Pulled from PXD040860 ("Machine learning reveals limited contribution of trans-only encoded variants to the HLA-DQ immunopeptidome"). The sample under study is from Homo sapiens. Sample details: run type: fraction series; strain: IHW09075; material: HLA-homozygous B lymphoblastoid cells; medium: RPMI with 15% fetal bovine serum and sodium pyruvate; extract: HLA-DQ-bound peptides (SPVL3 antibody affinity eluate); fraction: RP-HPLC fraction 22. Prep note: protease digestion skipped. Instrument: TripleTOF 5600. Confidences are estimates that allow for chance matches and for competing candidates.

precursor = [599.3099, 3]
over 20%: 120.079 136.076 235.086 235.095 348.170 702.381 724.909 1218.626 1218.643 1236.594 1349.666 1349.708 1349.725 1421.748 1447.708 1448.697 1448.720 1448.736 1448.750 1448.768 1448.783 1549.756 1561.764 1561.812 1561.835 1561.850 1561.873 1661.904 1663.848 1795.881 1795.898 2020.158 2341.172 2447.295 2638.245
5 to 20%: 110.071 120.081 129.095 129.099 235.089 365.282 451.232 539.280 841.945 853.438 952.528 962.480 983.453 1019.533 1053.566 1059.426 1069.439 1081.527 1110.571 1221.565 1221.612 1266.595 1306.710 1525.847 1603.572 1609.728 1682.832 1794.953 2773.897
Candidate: LPQSYLIHEHMVITD (firm, 99%)
Molecular formula: C81H126N20O24S; Mass error: +5.8 ppm; Explained intensity: 22%; Protein: Integral membrane protein 2B (ITM2B, Q9Y287); Location: 193-207; Residues the ladder does not order: P2-L6, I7-H8, E9-H10, T14-D15
Assignments: [(235.095, "y2"), (348.170, "y3"), (1682.832, "y14"), (702.381, "b6"), (952.528, "b8"), (1218.626, "b10"), (1349.666, "b11"), (1448.736, "b12"), (1561.812, "b13"), (1795.898, "precursor"), (110.071, "Imm-H"), (136.076, "Imm-Y")]